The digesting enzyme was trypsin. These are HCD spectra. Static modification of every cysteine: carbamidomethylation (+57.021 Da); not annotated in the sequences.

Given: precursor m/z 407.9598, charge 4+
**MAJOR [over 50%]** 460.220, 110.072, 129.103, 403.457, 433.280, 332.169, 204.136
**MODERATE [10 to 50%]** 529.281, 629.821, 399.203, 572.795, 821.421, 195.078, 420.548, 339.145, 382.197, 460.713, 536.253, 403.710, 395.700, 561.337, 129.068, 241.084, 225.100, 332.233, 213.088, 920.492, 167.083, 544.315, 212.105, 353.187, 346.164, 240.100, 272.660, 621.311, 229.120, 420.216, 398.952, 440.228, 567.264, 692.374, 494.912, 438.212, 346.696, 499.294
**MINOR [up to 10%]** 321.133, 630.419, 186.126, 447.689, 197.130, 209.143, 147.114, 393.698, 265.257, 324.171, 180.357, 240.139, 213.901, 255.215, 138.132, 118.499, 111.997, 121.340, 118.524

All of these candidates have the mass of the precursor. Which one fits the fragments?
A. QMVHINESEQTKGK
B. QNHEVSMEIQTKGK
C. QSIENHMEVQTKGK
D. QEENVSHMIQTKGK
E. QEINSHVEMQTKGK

Answer E: QEINSHVEMQTKGK. Matched b and y ions per candidate: 6 for A, 6 for B, 9 for C, 6 for D and 16 for E.

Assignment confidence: very strong, 99%
Ion assignments:
m/z 460.220: b8-H2O++
m/z 110.072: imm. H
m/z 129.103: y1-H2O
m/z 403.457: parent-H2O++++
m/z 433.280: y4
m/z 204.136: y2
m/z 529.281: y9++
m/z 629.821: y11++
m/z 572.795: y10++
m/z 821.421: y7
m/z 339.145: NSH internal
m/z 382.197: y10+++
m/z 460.713: b8-NH3++
m/z 403.710: parent-NH3++++
m/z 395.700: b7-H2O++
m/z 561.337: y5
m/z 241.084: b2-NH3
m/z 225.100: SH internal
m/z 332.233: y3
m/z 920.492: y8
m/z 544.315: y5-NH3
m/z 353.187: y9+++
m/z 346.164: b6-H2O++
m/z 240.100: b2-H2O
m/z 272.660: y5-NH3++
m/z 621.311: y11-NH3++
m/z 229.120: VE internal
m/z 420.216: y11+++
m/z 692.374: y6
m/z 494.912: b13+++
m/z 438.212: NSHV internal
m/z 346.696: y6++
m/z 321.133: NSH-H2O internal
m/z 186.126: y2-H2O
m/z 147.114: y1
m/z 324.171: SHV internal